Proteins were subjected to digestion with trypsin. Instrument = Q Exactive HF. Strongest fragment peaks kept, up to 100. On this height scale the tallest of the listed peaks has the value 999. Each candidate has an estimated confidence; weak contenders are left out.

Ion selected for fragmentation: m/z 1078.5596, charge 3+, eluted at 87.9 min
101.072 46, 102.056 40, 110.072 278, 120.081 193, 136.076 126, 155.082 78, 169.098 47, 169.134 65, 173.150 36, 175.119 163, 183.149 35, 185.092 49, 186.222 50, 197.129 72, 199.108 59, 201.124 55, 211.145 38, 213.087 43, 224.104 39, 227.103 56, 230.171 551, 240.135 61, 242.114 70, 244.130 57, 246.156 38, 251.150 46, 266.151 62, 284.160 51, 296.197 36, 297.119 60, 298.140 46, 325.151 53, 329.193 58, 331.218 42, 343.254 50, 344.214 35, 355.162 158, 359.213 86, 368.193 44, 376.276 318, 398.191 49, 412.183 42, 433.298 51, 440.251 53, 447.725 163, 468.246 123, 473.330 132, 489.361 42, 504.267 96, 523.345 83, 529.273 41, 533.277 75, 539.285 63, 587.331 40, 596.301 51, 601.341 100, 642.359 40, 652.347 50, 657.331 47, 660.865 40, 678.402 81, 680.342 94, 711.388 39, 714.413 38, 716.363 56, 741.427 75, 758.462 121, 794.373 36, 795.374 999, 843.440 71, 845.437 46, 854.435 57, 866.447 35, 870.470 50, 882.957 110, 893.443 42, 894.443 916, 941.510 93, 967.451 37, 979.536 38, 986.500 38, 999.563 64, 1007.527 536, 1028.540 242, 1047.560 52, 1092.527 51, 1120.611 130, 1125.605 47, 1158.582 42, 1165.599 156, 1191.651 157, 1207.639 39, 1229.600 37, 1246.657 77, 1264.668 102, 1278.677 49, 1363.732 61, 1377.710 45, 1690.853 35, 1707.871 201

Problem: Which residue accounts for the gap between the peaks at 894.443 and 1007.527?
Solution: Peak-to-peak difference 113.084; matches leucine or isoleucine (L/I), residue mass 113.084.

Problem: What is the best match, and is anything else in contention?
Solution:
* (tmt)-ESSFDVILSGVVPGSTSLHSAEVLAEM(ox)AR	0.99

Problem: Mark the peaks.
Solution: 795.374 (b5) | 894.443 (b6) | 230.171 (whole tag) | 1007.527 (b7) | 110.072 (imm(H)) | 1028.540 (y10-CH4SO) | 1707.871 (y17-CH4SO) | 120.081 (imm(F)) | 175.119 (y1) | 1165.599 (y11-CH4SO) | 1120.611 (b8) | 1264.668 (b10) | 680.342 (b4) | 941.510 (y9-CH4SO) | 359.213 (b1) | 1246.657 (b10-H2O) | 741.427 (y7-CH4SO) | 533.277 (b3) | 242.114 (int. PGS) | 1363.732 (b11) | 329.193 (y3-CH4SO) | 244.130 (int. SGV) | 870.470 (y8-CH4SO) | 652.347 (a4) | 1278.677 (y12-CH4SO) | 331.218 (a1) | 529.273 (y5-CH4SO) | 102.056 (imm(E)) | 642.359 (y6-CH4SO) | 224.104 (int. PGS-H2O) | 1207.639 (b9) | 979.536 (a7) | 246.156 (y2) | 1229.600 (y11) | 296.197 (int. VVP) | 866.447 (a6)

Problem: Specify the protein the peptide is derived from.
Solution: Anamorsin (Ciapin1, Q8WTY4), residues 57 to 85.

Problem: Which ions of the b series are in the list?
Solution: b1, b3, b4, b5, b6, b7, b8, b9, b10 and b11.

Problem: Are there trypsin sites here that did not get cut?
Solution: No.

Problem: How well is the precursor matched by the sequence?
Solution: Calc. m/z 1078.5569, error +2.5 ppm.